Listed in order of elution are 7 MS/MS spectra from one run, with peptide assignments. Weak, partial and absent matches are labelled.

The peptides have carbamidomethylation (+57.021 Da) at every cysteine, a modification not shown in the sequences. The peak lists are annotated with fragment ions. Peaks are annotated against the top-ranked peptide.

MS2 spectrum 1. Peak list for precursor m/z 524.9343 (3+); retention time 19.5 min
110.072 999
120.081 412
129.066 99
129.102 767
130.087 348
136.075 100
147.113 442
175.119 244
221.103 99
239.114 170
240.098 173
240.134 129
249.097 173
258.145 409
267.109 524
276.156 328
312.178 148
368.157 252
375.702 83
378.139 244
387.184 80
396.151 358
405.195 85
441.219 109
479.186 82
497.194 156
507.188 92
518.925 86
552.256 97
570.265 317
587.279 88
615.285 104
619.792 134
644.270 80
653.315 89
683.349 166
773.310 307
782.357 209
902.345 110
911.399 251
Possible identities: no reliable match

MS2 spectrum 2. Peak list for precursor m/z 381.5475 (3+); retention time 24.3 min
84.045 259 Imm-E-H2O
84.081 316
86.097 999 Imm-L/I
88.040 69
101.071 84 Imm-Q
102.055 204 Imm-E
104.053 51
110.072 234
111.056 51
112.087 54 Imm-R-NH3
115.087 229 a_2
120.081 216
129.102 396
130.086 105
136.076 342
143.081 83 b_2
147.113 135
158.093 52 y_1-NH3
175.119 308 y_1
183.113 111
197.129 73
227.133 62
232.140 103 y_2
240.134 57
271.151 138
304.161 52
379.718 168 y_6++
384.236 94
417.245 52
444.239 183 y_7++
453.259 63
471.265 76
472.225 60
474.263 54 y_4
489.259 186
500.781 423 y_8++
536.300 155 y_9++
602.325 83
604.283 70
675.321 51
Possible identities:
#1 AALEQRLEGR	0.98
Mass error: +0.3 ppm
Protein's organism: Homo sapiens
Order not shown by the fragments: Q5-R6, L7-E8
Another precursor seems to contribute: RNLSADQWR (3+), giving 271.151: b_2; 384.236: b_3; 471.265: b_4; 489.259: y_3; 604.283: y_4; 675.321: y_5

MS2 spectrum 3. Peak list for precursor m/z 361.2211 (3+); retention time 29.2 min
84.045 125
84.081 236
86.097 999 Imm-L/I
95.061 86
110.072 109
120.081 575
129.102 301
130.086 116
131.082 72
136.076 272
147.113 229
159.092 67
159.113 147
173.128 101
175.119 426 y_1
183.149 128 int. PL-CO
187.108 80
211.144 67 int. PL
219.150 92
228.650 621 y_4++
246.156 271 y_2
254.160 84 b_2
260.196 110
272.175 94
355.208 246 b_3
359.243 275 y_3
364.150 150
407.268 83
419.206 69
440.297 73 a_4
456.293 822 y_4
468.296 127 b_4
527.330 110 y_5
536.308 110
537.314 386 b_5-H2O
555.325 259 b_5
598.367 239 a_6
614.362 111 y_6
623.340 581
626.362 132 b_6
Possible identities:
#1 RPTLSAPLAR	0.90
Mass error: +1.0 ppm
Order not shown by the fragments: R1-P2

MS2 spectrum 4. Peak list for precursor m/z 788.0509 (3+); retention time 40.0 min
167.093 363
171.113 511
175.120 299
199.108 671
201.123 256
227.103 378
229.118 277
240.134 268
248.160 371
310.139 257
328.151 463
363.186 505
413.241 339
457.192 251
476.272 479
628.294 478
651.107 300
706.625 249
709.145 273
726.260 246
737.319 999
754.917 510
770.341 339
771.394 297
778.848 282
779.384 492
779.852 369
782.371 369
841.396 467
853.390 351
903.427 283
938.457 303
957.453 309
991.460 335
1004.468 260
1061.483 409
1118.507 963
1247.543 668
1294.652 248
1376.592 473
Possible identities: unknown
Several fragments fit a peptide of similar m/z: TPEEGGYSYDISEK (2+), giving 199.108: b_2; 328.151: b_3; 363.186: y_3; 457.192: b_4; 476.272: y_4; 841.396: y_7; 1061.483: y_9; 1118.507: y_10; 1247.543: y_11; 1376.592: y_12

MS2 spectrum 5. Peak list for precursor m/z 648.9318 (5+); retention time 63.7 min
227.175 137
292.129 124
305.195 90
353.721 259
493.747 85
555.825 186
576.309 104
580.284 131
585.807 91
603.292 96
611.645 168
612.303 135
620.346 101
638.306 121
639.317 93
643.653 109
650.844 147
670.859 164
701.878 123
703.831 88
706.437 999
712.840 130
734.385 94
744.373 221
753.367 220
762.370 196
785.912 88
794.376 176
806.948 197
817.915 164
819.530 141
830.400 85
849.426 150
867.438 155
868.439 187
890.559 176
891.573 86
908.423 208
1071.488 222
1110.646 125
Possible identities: none found

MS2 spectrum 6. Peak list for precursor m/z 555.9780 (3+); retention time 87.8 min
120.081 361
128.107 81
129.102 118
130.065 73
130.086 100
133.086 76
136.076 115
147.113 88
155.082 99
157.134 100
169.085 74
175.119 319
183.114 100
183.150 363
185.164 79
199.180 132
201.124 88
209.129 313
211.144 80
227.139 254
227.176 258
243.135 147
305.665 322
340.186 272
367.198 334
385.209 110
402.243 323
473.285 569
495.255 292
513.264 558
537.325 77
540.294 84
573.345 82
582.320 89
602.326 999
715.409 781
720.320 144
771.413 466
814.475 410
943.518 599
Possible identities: no confident match

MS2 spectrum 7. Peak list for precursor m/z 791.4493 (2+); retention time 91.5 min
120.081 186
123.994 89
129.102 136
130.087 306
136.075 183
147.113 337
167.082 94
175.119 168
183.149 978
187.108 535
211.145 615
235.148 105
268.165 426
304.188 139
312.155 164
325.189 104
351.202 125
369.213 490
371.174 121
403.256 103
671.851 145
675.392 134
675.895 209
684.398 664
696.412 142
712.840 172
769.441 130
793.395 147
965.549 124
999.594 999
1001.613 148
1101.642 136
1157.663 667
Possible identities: no confident match

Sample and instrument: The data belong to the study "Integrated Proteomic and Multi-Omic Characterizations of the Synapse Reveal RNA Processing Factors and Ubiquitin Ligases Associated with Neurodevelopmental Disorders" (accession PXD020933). Species in the dataset: Homo sapiens and Mus musculus. PSD fractionation (sucrose/Triton/deoxycholate) or antibody immunoprecipitation from cortex lysate; SDS-PAGE, gel slices trypsin-digested, peptides extracted, stage-tip desalting; nanoLC (EASY-nLC1200) on Q Exactive Plus Orbitrap. Sample conditions: strain: hiPSC-derived induced neurons; material: induced neurons; time: 3 weeks; extract: postsynaptic density fraction. Digestion was done with trypsin. Note that fragmentation was by HCD.